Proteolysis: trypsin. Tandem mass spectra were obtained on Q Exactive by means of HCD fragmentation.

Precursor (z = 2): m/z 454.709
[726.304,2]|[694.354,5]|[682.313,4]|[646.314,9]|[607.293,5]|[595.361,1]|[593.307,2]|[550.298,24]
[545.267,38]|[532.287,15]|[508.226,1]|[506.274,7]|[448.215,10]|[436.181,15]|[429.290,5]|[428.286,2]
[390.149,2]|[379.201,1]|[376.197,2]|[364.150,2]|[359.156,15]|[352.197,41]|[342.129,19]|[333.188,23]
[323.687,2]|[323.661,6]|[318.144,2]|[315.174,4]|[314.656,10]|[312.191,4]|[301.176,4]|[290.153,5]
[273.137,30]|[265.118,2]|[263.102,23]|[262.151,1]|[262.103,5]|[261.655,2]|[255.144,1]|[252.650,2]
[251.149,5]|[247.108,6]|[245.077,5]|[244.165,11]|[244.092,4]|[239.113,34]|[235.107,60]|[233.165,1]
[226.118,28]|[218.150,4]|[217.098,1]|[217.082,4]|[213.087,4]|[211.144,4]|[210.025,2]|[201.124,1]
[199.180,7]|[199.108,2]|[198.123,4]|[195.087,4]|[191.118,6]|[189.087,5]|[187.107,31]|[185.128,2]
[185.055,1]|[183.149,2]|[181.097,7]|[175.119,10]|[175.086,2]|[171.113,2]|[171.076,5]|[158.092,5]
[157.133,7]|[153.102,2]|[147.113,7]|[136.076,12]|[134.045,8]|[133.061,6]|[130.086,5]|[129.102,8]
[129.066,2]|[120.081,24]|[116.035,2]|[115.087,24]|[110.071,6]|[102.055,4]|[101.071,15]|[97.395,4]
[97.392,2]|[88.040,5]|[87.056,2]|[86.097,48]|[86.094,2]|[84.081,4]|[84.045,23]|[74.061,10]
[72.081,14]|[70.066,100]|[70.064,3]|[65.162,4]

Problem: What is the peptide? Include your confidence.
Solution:
* DFTPDTGR: 0.95

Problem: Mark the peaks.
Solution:
70.066 immonium P
235.107 a2
545.267 y5
273.137 y5++
120.081 immonium F
263.102 b2
333.188 y3
74.061 immonium T
314.656 y6-H2O++
175.119 y1
448.215 y4
646.314 y6
323.661 y6++
88.040 a1
158.092 y1-NH3
315.174 y3-H2O
364.150 b3

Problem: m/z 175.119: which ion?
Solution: m/z 175.119 is labelled y1, which refers to the last residue (R), charge 1+.

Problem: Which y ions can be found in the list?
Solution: y1, y3, y4, y5 and y6.

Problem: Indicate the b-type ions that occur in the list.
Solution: b2 and b3.

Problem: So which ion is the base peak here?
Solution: Ion: immonium P. m/z: 70.066. Corresponds to the immonium ion of proline.